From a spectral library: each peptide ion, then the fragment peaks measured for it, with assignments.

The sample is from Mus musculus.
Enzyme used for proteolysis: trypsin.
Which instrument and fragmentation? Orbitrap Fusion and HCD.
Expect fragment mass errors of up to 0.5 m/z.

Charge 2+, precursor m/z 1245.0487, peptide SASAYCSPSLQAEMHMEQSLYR
Mz=910.7 | h=999 | ion=y15^2
Mz=1063.5 | h=474 | ion=y8
Mz=954.2 | h=454 | ion=y16^2
Mz=1236.4 | h=434 | ion=precursor-H2O^2
Mz=1166.4 | h=376 | ion=b12 or y20^2
Mz=926.5 | h=371 | ion=y7
Mz=1237.2 | h=363
Mz=1394.6 | h=349 | ion=y11
Mz=795.4 | h=336 | ion=y6
Mz=1087.3 | h=321 | ion=y18^2
Mz=1005.7 | h=312 | ion=y17^2
Mz=299.1 | h=309 | ion=b4-H2O
Mz=1194.6 | h=293 | ion=y9
Mz=1323.6 | h=280 | ion=y10
Mz=911.5 | h=268
Mz=666.3 | h=248 | ion=y5
Mz=1064.5 | h=248 | ion=y8 13C
Mz=1395.6 | h=245 | ion=y11 13C
Mz=1247.4 | h=234
Mz=1195.6 | h=219 | ion=y9 13C
Mz=1122.8 | h=219 | ion=y19^2
Mz=927.5 | h=215 | ion=y7 13C
Mz=175.1 | h=205 | ion=y1
Mz=538.3 | h=201 | ion=y4
Mz=936.0 | h=192
Mz=1324.6 | h=180 | ion=y10 13C
Mz=228.1 | h=180 | ion=b3-H2O
Mz=338.1 | h=174 | ion=y2
Mz=1221.5 | h=165
Mz=317.1 | h=157 | ion=b4
Mz=818.7 | h=148 | ion=y13^2
Mz=796.4 | h=144 | ion=y6 13C
Mz=246.1 | h=136 | ion=b3
Mz=1196.6 | h=136
Mz=452.2 | h=135 | ion=a5
Mz=1088.0 | h=134
Mz=881.6 | h=129
Mz=480.2 | h=125 | ion=b5
Mz=426.2 | h=120
Mz=1006.5 | h=120
Mz=462.2 | h=113 | ion=b5-H2O
Mz=670.3 | h=110 | ion=b7
Mz=1167.2 | h=109
Mz=583.2 | h=108 | ion=b6
Mz=565.2 | h=106 | ion=b6-H2O
Mz=652.3 | h=106 | ion=b7-H2O
Mz=1522.7 | h=105 | ion=y12
Mz=451.2 | h=103 | ion=y3
Mz=1523.7 | h=97 | ion=y12 13C
Mz=880.7 | h=95
Mz=634.2 | h=93
Mz=1396.5 | h=91
Mz=159.0 | h=90 | ion=b2
Mz=425.1 | h=80
Mz=136.1 | h=80 | ion=imm Y
Mz=584.3 | h=69
Mz=862.0 | h=69 | ion=y14^2
Mz=539.2 | h=66 | ion=y4 13C
Mz=1819.8 | h=64 | ion=y15
Mz=300.0 | h=64
Mz=566.4 | h=63
Mz=667.4 | h=60 | ion=y5 13C
Mz=844.4 | h=60
Mz=1820.8 | h=59 | ion=y15 13C
Confidence in the match: confident, 99%